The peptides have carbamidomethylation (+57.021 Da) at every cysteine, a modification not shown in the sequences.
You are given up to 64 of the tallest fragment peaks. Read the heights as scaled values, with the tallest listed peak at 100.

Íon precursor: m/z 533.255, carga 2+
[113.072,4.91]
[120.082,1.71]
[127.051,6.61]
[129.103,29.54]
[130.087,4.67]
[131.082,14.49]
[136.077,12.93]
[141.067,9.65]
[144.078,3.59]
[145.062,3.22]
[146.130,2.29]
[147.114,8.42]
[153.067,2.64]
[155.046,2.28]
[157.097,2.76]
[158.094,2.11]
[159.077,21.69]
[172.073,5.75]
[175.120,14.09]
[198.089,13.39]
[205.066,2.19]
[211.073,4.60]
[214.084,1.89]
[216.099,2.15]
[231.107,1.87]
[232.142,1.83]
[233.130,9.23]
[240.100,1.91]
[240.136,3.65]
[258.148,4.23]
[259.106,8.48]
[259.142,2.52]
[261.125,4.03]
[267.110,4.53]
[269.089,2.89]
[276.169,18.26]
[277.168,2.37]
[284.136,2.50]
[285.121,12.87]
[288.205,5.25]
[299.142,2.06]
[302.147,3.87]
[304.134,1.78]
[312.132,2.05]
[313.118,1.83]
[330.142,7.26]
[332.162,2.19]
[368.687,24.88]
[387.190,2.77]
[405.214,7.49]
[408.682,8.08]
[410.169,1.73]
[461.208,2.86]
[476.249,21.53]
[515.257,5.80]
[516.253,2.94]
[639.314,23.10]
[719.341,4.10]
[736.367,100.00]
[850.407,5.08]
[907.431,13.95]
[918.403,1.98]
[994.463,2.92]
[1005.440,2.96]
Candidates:
1. ASGNPYAETR: 0.99
Modified residues: none
Molecular formula: C44H68N14O17
Calculated mass: 1064.4887 Da
Explained intensity: 73%
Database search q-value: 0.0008
Taxon: Bombyx mori
Termini: one end was not made by the enzyme
Order not shown by the fragments: none
Fragment assignments: 127.051 SG-18 internal, 131.082 a2, 136.077 immonium Y, 141.067 b2-18, 144.078 GN-28 internal, 145.062 SG internal, 158.094 y1-17, 159.077 b2, 172.073 GN internal, 175.120 y1, 198.089 b3-18, 216.099 b3, 233.130 PY-28 internal, 259.106 SGN internal, 259.142 y2-17, 261.125 PY internal, 276.169 y2, 302.147 a4, 312.132 b4-18, 313.118 b4-17, 330.142 b4, 332.162 PYA internal, 368.687 y6^2+, 405.214 y3, 410.169 b5-17, 461.208 PYAE internal, 476.249 y4, 639.314 y5, 719.341 y6-17, 736.367 y6, 850.407 y7, 907.431 y8, 994.463 y9

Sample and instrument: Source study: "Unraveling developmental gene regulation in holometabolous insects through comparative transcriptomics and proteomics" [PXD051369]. Organism of origin: Bombyx mori. Sample details: material: whole animal; time: egg, freshly laid (white); stage: egg. Digestion: trypsin. The fragmentation method was HCD, and the measurements were made on Orbitrap Exploris 480.